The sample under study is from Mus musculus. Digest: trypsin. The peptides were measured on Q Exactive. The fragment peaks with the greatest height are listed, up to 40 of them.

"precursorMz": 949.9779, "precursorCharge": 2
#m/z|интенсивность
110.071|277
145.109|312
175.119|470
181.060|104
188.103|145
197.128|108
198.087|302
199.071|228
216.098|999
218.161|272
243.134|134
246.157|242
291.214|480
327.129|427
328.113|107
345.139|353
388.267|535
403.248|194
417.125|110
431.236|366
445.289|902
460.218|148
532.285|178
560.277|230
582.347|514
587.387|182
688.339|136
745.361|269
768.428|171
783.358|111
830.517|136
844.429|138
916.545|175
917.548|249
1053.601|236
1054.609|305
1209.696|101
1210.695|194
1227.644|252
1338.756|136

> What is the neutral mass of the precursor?
The expression (m/z − 1.00728) × 2 evaluates to 1897.941 Da.

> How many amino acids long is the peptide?
15 residues.

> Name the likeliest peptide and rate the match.
- NTELVDPSFQWHGPK[iTRAQ4plex] (0.99)

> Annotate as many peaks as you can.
{"H immonium": 110.07, "intact tag": 145.11, "a2": 188.10, "b2-H2O": 198.09, "b2-NH3": 199.07, "b2": 216.10, "internal EL": 243.13, "y1": 291.21, "b3-H2O": 327.13, "b3-NH3": 328.11, "b3": 345.14, "y2": 388.27, "y3": 445.29, "internal PSFQ": 460.22, "y4": 582.35, "y5": 768.43, "internal PSFQWH": 783.36, "y9": 1227.64}

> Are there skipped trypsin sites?
Zero missed sites.

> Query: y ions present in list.
y1, y2, y3, y4, y5 and y9.